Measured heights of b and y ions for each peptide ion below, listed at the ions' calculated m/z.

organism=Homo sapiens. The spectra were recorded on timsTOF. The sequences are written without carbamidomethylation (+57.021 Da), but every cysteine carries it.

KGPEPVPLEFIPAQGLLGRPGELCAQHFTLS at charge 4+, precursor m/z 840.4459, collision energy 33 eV
<peaks>
353.200 : 39 "b(7) 2+"
412.219 : 19 "b(4)"
474.263 : 28 "b(9) 2+"
547.798 : 100 "b(10) 2+"
604.309 : 15 "y(5)"
604.340 : 64 "b(11) 2+"
608.340 : 18 "b(6)"
652.866 : 16 "b(12) 2+"
680.322 : 19 "y(12) 2+"
688.385 : 22 "b(13) 2+"
705.393 : 10 "b(7)"
752.414 : 38 "b(14) 2+"
786.883 : 40 "y(14) 2+"
818.477 : 15 "b(8)"
837.467 : 15 "b(16) 2+"
843.425 : 30 "y(15) 2+"
894.009 : 19 "b(17) 2+"
899.967 : 30 "y(16) 2+"
922.519 : 16 "b(18) 2+"
928.478 : 37 "y(17) 2+"
947.520 : 18 "b(9)"
992.507 : 30 "y(18) 2+"
1000.570 : 17 "b(19) 2+"
1028.026 : 12 "y(19) 2+"
1076.519 : 20 "y(9)"
1076.552 : 89 "y(20) 2+"
1094.588 : 15 "b(10)"
1133.094 : 34 "y(21) 2+"
1206.628 : 17 "y(22) 2+"
1207.672 : 28 "b(11)"
1262.583 : 10 "y(11)"
1271.150 : 16 "y(23) 2+"
1572.759 : 8 "y(14)"
</peaks>

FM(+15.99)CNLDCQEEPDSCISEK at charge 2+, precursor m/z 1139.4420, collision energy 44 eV
<peaks>
476.271 : 100 "y(4)"
569.185 : 58 "b(4)"
682.269 : 91 "b(5)"
723.334 : 50 "y(6)"
797.296 : 47 "b(6)"
935.414 : 28 "y(8)"
957.326 : 79 "b(7)"
1064.456 : 32 "y(9)"
1085.385 : 48 "b(8)"
1193.499 : 65 "y(10)"
</peaks>

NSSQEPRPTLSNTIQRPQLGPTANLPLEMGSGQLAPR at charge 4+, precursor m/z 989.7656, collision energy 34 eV
<peaks>
272.172 : 73 "y(2)"
343.209 : 39 "y(3)"
393.217 : 55 "y(8) 2+"
456.293 : 78 "y(4)"
523.258 : 84 "y(10) 2+"
546.215 : 65 "b(5)"
628.327 : 100 "y(12) 2+"
641.373 : 43 "y(6)"
728.405 : 56 "y(7)"
785.426 : 39 "y(8)"
827.413 : 55 "b(15) 2+"
876.459 : 77 "y(17) 2+"
916.467 : 51 "y(9)"
1158.594 : 86 "y(11)"
1216.147 : 88 "y(23) 2+"
1255.646 : 51 "y(12)"
1351.204 : 62 "b(25) 2+"
1368.730 : 50 "y(13)"
1520.794 : 69 "b(28) 2+"
</peaks>

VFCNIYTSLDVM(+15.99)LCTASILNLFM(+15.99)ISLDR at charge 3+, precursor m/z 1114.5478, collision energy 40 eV
<peaks>
449.229 : 79 "y(7) 2+"
805.435 : 29 "y(14) 2+"
985.445 : 71 "b(8)"
1015.510 : 61 "y(17) 2+"
1122.557 : 100 "y(19) 2+"
1179.099 : 27 "y(20) 2+"
1237.661 : 17 "y(10)"
1312.624 : 27 "b(11)"
</peaks>

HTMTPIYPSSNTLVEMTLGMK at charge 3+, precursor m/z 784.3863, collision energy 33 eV
<peaks>
284.631 : 26 "b(5) 2+"
335.175 : 21 "y(3)"
341.173 : 19 "b(6) 2+"
422.705 : 15 "b(7) 2+"
448.259 : 7 "y(4)"
471.202 : 17 "b(4)"
549.307 : 17 "y(5)"
561.799 : 17 "y(10) 2+"
615.285 : 18 "b(11) 2+"
665.808 : 67 "b(12) 2+"
680.347 : 16 "y(6)"
681.339 : 43 "b(6)"
722.350 : 22 "b(13) 2+"
754.378 : 100 "y(14) 2+"
771.885 : 15 "b(14) 2+"
809.390 : 43 "y(7)"
835.910 : 26 "y(15) 2+"
836.406 : 19 "b(15) 2+"
844.402 : 36 "b(7)"
908.458 : 26 "y(8)"
940.978 : 31 "y(17) 2+"
952.450 : 13 "b(17) 2+"
1021.542 : 21 "y(9)"
1028.487 : 8 "b(9)"
1037.503 : 14 "b(19) 2+"
1115.519 : 6 "b(10)"
1122.590 : 12 "y(10)"
1229.562 : 13 "b(11)"
1236.633 : 12 "y(11)"
1330.610 : 7 "b(12)"
1410.697 : 13 "y(13)"
1507.750 : 7 "y(14)"
</peaks>

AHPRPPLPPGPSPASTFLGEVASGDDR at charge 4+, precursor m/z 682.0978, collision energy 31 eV
<peaks>
310.635 : 81 "y(6) 2+"
360.170 : 75 "y(7) 2+"
462.194 : 71 "y(4)"
462.257 : 28 "b(4)"
509.744 : 40 "y(10) 2+"
510.791 : 49 "b(10) 2+"
549.226 : 41 "y(5)"
583.278 : 22 "y(11) 2+"
602.833 : 71 "b(12) 2+"
620.263 : 100 "y(6)"
686.878 : 44 "b(14) 2+"
719.332 : 49 "y(7)"
730.394 : 38 "b(15) 2+"
780.918 : 66 "b(16) 2+"
848.374 : 40 "y(8)"
854.452 : 23 "b(17) 2+"
905.396 : 23 "y(9)"
910.994 : 81 "b(18) 2+"
1004.026 : 33 "b(20) 2+"
1018.480 : 53 "y(10)"
1089.079 : 20 "b(22) 2+"
</peaks>

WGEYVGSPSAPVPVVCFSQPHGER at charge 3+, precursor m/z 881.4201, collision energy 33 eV
<peaks>
373.151 : 54 "b(3)"
536.214 : 46 "b(4)"
595.295 : 50 "y(5)"
635.282 : 100 "b(5)"
692.304 : 23 "b(6)"
706.841 : 76 "y(12) 2+"
779.336 : 40 "b(7)"
804.901 : 20 "y(14) 2+"
810.385 : 72 "y(7)"
840.420 : 17 "y(15) 2+"
932.462 : 65 "y(17) 2+"
957.454 : 46 "y(8)"
975.978 : 46 "y(18) 2+"
1004.489 : 39 "y(19) 2+"
1034.458 : 41 "b(10)"
1054.023 : 62 "y(20) 2+"
1117.484 : 32 "y(9)"
1135.555 : 65 "y(21) 2+"
1170.049 : 50 "b(22) 2+"
1230.579 : 25 "b(12)"
</peaks>

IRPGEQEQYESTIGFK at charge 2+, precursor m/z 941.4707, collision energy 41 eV
<peaks>
270.192 : 100 "b(2)"
351.203 : 78 "y(3)"
681.368 : 50 "b(6)"
1230.575 : 37 "b(10)"
1329.632 : 31 "y(11)"
1418.655 : 50 "b(12)"
</peaks>

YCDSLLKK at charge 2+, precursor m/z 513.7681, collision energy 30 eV
<peaks>
275.208 : 60 "y(2)"
324.101 : 30 "b(2)"
388.292 : 16 "y(3)"
439.128 : 26 "b(3)"
526.160 : 29 "b(4)"
588.408 : 14 "y(5)"
639.244 : 9 "b(5)"
703.435 : 57 "y(6)"
863.466 : 100 "y(7)"
</peaks>